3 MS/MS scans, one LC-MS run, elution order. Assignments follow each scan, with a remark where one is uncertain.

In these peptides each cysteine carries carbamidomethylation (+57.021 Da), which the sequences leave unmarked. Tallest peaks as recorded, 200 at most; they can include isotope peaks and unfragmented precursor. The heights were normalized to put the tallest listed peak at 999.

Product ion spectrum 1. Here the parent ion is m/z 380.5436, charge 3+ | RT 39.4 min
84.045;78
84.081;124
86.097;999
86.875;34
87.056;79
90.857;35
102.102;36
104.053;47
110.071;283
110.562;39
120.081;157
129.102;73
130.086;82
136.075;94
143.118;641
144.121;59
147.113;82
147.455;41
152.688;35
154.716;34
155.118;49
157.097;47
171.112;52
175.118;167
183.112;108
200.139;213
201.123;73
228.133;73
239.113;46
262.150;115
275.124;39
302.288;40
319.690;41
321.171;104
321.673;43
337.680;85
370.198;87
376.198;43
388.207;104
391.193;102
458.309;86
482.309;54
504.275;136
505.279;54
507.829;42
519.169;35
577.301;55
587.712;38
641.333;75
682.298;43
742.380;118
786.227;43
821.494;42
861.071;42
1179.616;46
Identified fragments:
Imm-L/I 86.097
a2 143.118
Imm-H 110.071
int. IN-CO 200.139
y1 175.118
y4 504.275
y6 742.380
y2 262.150
y5(2+) 321.171
y3 391.193
Imm-N 87.056
Imm-E-H2O 84.045
y5 641.333
int. IN 228.133
a2 13C 144.121
y4 13C 505.279
b2 171.112
int. TH 239.113
y5(2+) 13C 321.673
Interpretation: GINLTHIESR - confident
Chemical formula: C48H82N16O16 | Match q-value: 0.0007 | Precursor neutral mass: 1138.609 Da

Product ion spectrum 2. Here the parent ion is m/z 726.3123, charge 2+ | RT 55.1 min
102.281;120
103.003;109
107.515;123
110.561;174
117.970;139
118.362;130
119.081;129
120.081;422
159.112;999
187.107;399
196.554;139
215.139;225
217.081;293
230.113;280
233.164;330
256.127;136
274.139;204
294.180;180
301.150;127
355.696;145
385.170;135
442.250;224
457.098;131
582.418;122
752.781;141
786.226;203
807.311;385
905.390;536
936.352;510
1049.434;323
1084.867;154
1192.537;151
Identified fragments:
a2 159.112
y8 936.352
Imm-F 120.081
b2 187.107
y7 807.311
y9 1049.434
int. SE 217.081
b3 274.139
y2 294.180
b3-H2O 256.127
b4-H2O 385.170
Interpretation: SVSEIEEN[Ammonia-loss]GDDFK - likely
Precursor neutral mass: 1450.610 Da

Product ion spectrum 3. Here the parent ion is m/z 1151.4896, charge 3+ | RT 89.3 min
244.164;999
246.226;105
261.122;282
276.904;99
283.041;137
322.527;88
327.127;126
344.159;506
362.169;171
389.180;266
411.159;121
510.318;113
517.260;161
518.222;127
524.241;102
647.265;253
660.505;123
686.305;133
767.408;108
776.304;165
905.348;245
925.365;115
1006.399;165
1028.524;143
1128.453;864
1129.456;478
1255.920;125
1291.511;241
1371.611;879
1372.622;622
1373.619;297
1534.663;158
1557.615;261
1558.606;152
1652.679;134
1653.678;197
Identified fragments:
y2 244.164
y12 1371.611
y12 13C 1372.622
int. PYT-H2O 344.159
y12 13C2 1373.619
b2 261.122
b3 389.180
b13 1557.615
b5 647.265
b7 905.348
b28(2+) 1653.678
int. PYT 362.169
b8 1006.399
b6 776.304
y5 517.260
y13 1534.663
b13 13C 1558.606
y12(2+) 686.305
b4 518.222
int. PND 327.127
int. HTGD 411.159
y7 767.408
Interpretation: PYQEEEETTTAYDPYTYPNDYDLHTGDPK - confident
Chemical formula: C153H210N34O58 | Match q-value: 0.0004 | Precursor neutral mass: 3451.447 Da | Termini: one end was not made by the enzyme

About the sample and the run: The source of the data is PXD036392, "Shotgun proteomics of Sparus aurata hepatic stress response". Species: Sparus aurata. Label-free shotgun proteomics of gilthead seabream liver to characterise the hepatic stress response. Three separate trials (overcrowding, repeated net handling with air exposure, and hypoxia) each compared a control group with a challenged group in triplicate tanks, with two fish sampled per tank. The sample: material: liver; trial: overcrowding; time: 54 days. Proteins were subjected to digestion with trypsin. Instrument used: Q Exactive.